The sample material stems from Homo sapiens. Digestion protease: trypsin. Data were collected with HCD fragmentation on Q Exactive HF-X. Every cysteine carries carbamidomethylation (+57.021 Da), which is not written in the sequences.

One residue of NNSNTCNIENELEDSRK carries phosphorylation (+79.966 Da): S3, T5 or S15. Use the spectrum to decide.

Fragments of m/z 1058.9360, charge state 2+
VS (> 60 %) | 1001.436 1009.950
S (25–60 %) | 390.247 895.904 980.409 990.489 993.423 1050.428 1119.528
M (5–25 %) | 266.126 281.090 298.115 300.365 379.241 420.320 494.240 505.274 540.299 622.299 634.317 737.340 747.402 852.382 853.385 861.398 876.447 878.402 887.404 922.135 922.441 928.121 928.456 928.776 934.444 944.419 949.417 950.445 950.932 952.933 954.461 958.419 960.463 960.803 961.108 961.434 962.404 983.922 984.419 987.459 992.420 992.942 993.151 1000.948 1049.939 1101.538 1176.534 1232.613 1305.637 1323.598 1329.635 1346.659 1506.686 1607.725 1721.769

Answer: S3 (NNS[Phospho]NTCNIENELEDSRK). The observation of y14(2+) at 861.398, y13 at 1607.725 and y14 at 1721.769 is consistent with S3 and inconsistent with T5. The observation of y3 at 390.247, y8 at 990.489 and y9 at 1119.528 is consistent with S3 and inconsistent with S15.

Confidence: 99%
Fragment annotation: b3-H3PO4 = 298.115; y3 = 390.247; y4 = 505.274; y5 = 634.317; y6 = 747.402; y14-H2O(2+) = 852.382; y14(2+) = 861.398; y7 = 876.447; y15-H3PO4(2+) = 895.904; y16-H3PO4(2+) = 952.933; y8 = 990.489; parent-H3PO4(2+) = 1009.950; parent-H2O(2+) = 1049.939; parent-NH3(2+) = 1050.428; y9 = 1119.528; y10 = 1232.613; y11-NH3 = 1329.635; y11 = 1346.659; y12 = 1506.686; y13 = 1607.725; y14 = 1721.769